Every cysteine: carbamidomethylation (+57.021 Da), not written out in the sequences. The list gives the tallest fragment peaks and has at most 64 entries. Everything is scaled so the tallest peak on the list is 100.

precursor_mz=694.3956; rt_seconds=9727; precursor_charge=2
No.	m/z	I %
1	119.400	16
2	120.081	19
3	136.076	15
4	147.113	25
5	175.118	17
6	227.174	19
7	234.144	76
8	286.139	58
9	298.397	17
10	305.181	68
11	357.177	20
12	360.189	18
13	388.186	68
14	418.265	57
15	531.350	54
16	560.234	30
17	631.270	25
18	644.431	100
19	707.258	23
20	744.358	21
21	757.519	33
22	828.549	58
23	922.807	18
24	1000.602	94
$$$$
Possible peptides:
1. [Gln->pyro-Glu]-QYIGDAILLLASK 50%
2. [Gln->pyro-Glu]-QYIGDAILILASK 50%
I/L variants: identical fragment masses.
Observed mass: 1386.777 Da
Annotation, taking the likeliest candidate: {"y6": 644.431, "y10": 1000.602, "y2": 234.144, "y3": 305.181, "b3": 388.186, "int. IGD": 286.139, "y8": 828.549, "y4": 418.265, "y5": 531.350, "y7": 757.519, "b5": 560.234, "b6": 631.270, "y1": 147.113, "b7": 744.358, "int. IGDA": 357.177, "int. IL": 227.174, "a3": 360.189, "Imm-Y": 136.076}

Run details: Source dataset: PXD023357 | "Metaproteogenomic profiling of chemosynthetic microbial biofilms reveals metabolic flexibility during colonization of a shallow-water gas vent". Experimental condition: organism: microbial mat metagenome (Epsilon- and Gammaproteobacteria); material: filamentous microbial biofilm; setting: shallow-water marine gas vent, about 3 m depth; extract: total protein, Laemmli buffer and urea, in-gel trypsin digest; method: label-free nanoLC-MS/MS, C18, Q Exactive HF, data-dependent acquisition. Digestion was done with trypsin.